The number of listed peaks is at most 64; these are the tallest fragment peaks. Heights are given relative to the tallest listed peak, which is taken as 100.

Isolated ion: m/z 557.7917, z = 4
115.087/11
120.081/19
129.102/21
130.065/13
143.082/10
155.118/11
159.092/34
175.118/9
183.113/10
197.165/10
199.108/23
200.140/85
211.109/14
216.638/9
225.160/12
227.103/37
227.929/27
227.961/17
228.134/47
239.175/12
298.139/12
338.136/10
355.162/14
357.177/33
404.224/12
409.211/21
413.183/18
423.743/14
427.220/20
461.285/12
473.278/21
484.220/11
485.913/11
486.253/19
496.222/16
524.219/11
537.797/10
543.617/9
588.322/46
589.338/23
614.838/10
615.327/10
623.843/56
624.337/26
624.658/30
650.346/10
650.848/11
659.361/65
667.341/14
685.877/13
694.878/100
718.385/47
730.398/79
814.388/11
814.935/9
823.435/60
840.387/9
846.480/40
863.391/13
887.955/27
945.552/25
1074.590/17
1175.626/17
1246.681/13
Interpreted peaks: 175.118 y1 | 461.285 y4 | 589.338 y5 | 718.385 y6 | 846.480 y7 | 423.743 y7 2+ | 945.552 y8 | 473.278 y8 2+ | 1074.590 y9 | 537.797 y9 2+ | 1175.626 y10 | 588.322 y10 2+ | 1246.681 y11 | 623.843 y11 2+ | 659.361 y12 2+ | 694.878 y13 2+ | 730.398 y14 2+ | 823.435 y15 2+ | 887.955 y16 2+ | 624.658 y17 3+ | 228.134 b2 | 357.177 b3 | 840.387 b7 | 614.838 y11-H2O 2+ | 615.327 y11-NH3 2+ | 650.848 y12-NH3 2+ | 685.877 y13-H2O 2+ | 211.109 b2-NH3 | 200.140 a2 | 115.087 internal AA-CO | 143.082 internal AA | 199.108 internal EP-CO | 227.103 internal EP | 413.183 internal PEW | 484.220 internal PEWA | 486.253 internal EVKE | 159.092 Imm-W
Rank 1: NLEPEWAAAATEVKEQTKGR
How sure: high, 99%
Mods: none | Chemical formula: C96H154N28O33 | Mass error: +6.4 ppm | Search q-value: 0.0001

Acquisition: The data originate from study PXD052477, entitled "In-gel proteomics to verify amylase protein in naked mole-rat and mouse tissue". The study covers Mus musculus and Heterocephalus glaber. Recorded for this sample: extract: in-gel tryptic digest. The peptides result from digestion with trypsin. Note that the data were acquired on Orbitrap Exploris 480 with HCD fragmentation.